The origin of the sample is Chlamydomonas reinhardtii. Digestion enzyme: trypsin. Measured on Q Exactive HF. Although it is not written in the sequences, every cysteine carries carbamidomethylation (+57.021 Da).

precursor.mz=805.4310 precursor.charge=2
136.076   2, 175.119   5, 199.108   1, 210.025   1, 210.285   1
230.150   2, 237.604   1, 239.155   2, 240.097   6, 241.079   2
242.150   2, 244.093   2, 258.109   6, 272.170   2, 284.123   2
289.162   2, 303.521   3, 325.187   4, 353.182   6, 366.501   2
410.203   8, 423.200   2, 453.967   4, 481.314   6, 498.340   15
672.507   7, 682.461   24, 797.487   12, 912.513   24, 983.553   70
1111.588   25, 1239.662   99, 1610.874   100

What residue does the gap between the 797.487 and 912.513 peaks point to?
The difference is 115.026, which corresponds to aspartate (D), residue mass 115.027.

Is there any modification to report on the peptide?
The answer is no.

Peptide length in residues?
It has 15 residues.

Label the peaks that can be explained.
| m/z | ion |
|---|---|
| 175.119 | y1+ |
| 240.097 | b2-H2O+ |
| 241.079 | b2-NH3+ |
| 242.150 | int QL |
| 258.109 | b2+ |
| 353.182 | b3-H2O+ |
| 410.203 | b4-H2O+ |
| 481.314 | y4-NH3+ |
| 498.340 | y4+ |
| 682.461 | y6+ |
| 797.487 | y7+ |
| 912.513 | y8+ |
| 983.553 | y9+ |
| 1239.662 | y12+ |

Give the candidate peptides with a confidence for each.
EQLGAQADDLAPLIR, secure, 99%

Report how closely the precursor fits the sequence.
By calculation the m/z is 805.4308, which means an error of +0.2 ppm.

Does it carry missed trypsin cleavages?
Zero missed sites.